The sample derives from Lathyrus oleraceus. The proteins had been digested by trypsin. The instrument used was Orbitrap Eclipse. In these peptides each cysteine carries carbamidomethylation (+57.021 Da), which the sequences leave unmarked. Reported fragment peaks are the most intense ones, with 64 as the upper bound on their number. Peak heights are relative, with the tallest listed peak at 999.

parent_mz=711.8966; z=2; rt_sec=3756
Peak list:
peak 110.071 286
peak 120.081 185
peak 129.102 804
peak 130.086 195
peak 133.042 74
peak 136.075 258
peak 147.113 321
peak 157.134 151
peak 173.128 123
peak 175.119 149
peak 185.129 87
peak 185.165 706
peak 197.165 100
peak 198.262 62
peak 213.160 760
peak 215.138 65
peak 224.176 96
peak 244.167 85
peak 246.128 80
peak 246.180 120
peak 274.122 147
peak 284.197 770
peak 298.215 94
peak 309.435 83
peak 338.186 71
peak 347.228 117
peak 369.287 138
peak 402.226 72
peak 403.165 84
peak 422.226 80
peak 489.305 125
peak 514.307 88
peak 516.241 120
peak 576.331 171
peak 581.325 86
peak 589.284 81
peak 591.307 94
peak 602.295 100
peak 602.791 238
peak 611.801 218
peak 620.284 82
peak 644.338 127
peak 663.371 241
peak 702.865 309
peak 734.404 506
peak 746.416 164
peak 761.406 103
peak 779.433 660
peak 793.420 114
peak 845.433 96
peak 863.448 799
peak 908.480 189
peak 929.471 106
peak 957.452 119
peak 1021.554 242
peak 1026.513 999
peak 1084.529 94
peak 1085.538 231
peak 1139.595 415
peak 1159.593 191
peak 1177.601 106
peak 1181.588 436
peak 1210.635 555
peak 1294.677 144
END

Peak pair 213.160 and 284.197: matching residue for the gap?
For a gap of 71.037, the match is alanine (A), with residue mass 71.037.

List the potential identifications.
VLALYEASSTQIK
Probability correct: 0.99

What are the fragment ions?
y9 1026.513, y1-H2O 129.102, y8 863.448, b3 284.197, b2 213.160, a2 185.165, y11 1210.635, y7 734.404, y10 1139.595, y1 147.113, imm Y 136.075, y6 663.371, y1-NH3 130.086, y5 576.331, int(LA-CO) 157.134, y4 489.305, y8-H2O 845.433, int(LAL) 298.215, int(LA) 185.129

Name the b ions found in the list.
b2 and b3.

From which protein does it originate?
Plasma membrane-associated cation-binding protein 1 (KIW84_014233, A0A9D5BM68, Pisum sativum), residues 55 to 67.